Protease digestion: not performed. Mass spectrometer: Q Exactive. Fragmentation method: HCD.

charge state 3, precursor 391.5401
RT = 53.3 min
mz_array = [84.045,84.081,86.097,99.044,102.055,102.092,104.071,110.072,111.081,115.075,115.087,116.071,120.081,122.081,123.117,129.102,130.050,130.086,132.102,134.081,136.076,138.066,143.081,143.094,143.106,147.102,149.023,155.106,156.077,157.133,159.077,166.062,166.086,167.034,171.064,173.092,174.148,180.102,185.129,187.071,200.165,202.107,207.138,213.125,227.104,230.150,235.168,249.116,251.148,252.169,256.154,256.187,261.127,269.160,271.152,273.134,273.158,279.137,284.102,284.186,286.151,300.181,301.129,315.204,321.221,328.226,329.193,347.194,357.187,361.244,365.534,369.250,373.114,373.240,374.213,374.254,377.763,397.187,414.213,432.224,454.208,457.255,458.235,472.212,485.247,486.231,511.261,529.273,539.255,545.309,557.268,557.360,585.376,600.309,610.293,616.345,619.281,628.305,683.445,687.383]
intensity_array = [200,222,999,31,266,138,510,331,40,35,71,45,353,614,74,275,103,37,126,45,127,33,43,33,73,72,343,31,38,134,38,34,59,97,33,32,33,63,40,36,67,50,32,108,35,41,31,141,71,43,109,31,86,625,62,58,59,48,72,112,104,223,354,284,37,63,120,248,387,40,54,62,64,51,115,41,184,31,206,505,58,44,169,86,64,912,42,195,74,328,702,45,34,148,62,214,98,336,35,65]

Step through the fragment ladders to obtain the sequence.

The neutral mass of the precursor (m/z 391.5401, 3+) is 1171.598 Da.

y series (read from the C-terminus; start 19.018, water plus a proton):
y1 132.102: +113.084 = L/I
y2 269.160: +137.058 = H
y3 432.224: +163.064 = Y
y4 545.309: +113.085 = L/I
y5 616.345: +71.036 = A
y6 687.383: +71.038 = A
Gap between the last y ion and the whole peptide (MH+): 485.22 = a gap, not read here

From the N-terminus, the b series, with one proton (1.007) as its origin:
b2 286.151: +285.144 = maybe E + R, or V + W; order not shown
b3 357.187: +71.036 = A
b4 486.231: +129.044 = E
b5 557.268: +71.037 = A
b6 628.305: +71.037 = A

Putting the steps together: <285.144>AEAALYHL. This is not a full sequence. Read L as L or I.

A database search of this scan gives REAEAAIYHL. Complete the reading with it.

The gap of 285.144 is RE, calculated 285.144.
Peptide mass: 1171.599 Da (calculated).

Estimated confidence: 99%
Interpreted peaks:
imm(L/I) 86.10
b4 486.23
b5 557.27
y2 269.16
y3 432.22
b3 357.19
int. YH 301.13
b6 628.31
imm(H) 110.07
y4 545.31
imm(E) 102.06
y5 616.35
y3-H2O 414.21
imm(E-H2O) 84.05
a5 529.27
a4 458.24
a6 600.31
int. AI-CO 157.13
imm(Y) 136.08
y1 132.10
a3 329.19
b2 286.15
b5-H2O 539.26
int. AA-CO 115.09
y2-H2O 251.15
y6 687.38
int. AIYH 485.25
b6-H2O 610.29
y4++ 273.16
int. YH-CO 273.13
b5++ 279.14
int. AA 143.08
int. AI 185.13